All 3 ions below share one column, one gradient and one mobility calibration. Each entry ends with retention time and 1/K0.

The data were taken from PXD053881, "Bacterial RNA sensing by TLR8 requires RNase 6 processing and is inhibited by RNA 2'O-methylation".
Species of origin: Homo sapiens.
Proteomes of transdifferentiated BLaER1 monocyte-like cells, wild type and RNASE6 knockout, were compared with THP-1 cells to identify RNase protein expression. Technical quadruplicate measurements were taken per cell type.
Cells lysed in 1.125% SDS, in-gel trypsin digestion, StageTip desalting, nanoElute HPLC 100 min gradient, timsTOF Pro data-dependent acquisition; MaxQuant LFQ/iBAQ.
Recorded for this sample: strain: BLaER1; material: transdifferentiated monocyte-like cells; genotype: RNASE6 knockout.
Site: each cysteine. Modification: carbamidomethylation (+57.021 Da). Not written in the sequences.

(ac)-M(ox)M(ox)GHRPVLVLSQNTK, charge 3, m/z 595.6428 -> 1/K0 0.862, RT 28.4 min
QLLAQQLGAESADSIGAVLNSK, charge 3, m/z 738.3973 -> 1/K0 1.020, RT 83.6 min
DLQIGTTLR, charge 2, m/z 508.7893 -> 1/K0 0.841, RT 46.7 min